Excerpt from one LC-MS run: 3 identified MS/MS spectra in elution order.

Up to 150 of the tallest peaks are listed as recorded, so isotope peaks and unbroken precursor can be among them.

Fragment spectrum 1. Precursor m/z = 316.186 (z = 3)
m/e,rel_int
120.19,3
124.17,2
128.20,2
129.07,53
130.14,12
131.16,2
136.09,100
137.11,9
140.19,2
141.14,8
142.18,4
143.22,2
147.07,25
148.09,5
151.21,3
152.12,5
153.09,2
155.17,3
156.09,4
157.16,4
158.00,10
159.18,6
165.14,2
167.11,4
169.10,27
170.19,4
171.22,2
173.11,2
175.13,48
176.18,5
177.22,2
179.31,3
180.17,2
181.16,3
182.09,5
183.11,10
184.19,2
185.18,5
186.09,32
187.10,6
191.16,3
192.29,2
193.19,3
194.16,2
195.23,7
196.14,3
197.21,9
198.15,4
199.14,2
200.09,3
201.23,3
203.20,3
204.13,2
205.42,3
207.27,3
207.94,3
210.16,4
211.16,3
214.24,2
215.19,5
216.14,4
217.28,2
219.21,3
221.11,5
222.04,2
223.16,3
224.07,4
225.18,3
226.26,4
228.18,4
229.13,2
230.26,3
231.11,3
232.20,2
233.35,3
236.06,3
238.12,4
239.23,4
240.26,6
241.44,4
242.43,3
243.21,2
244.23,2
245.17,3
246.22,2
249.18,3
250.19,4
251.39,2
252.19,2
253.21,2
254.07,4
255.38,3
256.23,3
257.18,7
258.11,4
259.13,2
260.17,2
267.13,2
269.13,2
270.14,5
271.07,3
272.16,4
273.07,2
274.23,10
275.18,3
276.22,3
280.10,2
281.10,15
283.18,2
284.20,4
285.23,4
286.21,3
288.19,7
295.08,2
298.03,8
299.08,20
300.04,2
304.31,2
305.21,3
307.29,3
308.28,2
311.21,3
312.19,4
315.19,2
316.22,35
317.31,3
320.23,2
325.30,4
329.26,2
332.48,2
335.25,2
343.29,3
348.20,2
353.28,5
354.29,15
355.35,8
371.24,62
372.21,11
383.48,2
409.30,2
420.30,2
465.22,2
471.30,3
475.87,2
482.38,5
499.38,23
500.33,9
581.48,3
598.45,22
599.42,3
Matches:
* YGQVKPVR (confident)
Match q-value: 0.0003 | Residues whose order the peaks leave open: Y1-G2
Fragment assignments: y1 = 175.13, y2 = 274.23, y3 = 371.24, y3++ = 186.09, y4 = 499.38, y5 = 598.45, b2 = 221.11, y3-NH3 = 354.29, Imm-Y = 136.09, y3 isotope = 372.21, y4 isotope = 500.33, y5 isotope = 599.42

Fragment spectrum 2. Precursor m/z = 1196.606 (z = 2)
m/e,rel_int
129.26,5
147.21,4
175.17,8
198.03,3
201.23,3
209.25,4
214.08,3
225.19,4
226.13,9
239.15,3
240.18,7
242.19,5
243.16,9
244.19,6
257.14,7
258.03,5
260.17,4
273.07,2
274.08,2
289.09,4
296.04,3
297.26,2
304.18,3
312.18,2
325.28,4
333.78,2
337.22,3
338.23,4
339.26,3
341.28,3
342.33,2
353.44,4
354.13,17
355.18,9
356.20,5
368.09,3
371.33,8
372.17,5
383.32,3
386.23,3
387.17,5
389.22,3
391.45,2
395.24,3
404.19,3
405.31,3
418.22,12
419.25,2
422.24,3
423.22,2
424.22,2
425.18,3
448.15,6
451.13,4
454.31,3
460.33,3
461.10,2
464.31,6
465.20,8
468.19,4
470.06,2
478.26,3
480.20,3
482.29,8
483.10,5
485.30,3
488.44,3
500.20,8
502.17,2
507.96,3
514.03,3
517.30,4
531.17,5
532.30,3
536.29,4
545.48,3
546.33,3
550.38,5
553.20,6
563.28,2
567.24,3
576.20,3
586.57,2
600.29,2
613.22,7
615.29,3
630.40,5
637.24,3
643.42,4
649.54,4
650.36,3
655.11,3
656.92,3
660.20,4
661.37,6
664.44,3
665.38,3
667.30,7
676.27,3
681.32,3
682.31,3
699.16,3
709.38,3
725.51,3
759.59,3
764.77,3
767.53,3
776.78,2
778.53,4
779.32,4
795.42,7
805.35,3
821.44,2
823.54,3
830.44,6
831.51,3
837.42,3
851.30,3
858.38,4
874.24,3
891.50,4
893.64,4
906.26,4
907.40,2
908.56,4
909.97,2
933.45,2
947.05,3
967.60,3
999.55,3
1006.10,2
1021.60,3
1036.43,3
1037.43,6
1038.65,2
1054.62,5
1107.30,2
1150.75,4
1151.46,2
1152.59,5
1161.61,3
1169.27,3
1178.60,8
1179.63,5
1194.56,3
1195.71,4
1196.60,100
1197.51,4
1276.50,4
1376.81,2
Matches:
* ENQQIINQIQESHAEIIQEK (confident)
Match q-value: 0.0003 | Residues whose order the peaks leave open: E1-Q4, I6-E11, Q18-E19
Fragment assignments: y1 = 147.21, y3 = 404.19, y4 = 517.30, y5 = 630.40, y6 = 759.59, y7 = 830.44, y8 = 967.60, y9 = 1054.62, b4 = 500.20, b5 = 613.22, b2-H2O = 226.13, b3-H2O = 354.13, b4-H2O = 482.29, b6-NH3 = 709.38, y7 isotope = 831.51

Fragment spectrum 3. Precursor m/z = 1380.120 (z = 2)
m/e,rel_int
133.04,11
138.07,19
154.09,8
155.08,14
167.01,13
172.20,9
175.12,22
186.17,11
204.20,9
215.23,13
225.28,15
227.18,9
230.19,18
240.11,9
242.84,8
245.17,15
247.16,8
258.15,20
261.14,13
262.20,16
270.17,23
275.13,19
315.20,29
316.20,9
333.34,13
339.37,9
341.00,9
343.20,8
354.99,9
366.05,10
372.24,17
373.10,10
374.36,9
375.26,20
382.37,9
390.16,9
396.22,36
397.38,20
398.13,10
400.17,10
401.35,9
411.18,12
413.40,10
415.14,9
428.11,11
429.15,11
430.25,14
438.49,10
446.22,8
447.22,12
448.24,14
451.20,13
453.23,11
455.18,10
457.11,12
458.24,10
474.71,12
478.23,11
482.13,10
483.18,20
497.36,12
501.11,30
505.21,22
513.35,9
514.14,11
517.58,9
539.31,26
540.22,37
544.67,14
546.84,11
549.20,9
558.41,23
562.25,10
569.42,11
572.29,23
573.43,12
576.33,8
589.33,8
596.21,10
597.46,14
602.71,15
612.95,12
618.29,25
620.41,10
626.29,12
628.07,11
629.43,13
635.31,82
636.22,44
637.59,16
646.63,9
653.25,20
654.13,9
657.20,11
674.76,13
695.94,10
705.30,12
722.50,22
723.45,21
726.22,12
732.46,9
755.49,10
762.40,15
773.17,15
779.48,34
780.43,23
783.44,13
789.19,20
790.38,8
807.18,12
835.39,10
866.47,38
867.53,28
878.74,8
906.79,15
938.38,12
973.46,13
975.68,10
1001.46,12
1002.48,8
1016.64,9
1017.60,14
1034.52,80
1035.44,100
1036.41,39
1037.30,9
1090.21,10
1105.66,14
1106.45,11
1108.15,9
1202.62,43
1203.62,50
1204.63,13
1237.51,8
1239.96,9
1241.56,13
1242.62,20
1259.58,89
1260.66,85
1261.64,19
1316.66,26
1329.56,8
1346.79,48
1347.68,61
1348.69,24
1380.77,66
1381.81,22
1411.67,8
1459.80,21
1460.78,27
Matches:
* ELGPC[Carbamidomethyl]GGEAC[Carbamidomethyl]GPDLSGPAPASGSPYLSR (confident)
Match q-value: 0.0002 | Residues whose order the peaks leave open: E1-D13, P19-A20, P24-Y25
Fragment assignments: y1 = 175.12, y2 = 262.20, y3 = 375.26, y5 = 635.31, y6 = 722.50, y7 = 779.48, y8 = 866.47, y10 = 1034.52, y11 = 1105.66, y12 = 1202.62, y13 = 1259.58, y14 = 1346.79, y15 = 1459.80, y2-NH3 = 245.17, y5-NH3 = 618.29, y7-NH3 = 762.40, y13-NH3 = 1242.62, b5-H2O = 539.31, b6-H2O = 596.21, b7-H2O = 653.25, a2 = 215.23, y5 isotope = 636.22, b7-H2O isotope = 654.13, y13 isotope = 1260.66

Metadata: Species: Homo sapiens. Digestion protease: trypsin. Which instrument and fragmentation? Q Exactive HF and HCD. Expect fragment mass errors of up to 0.5 m/z.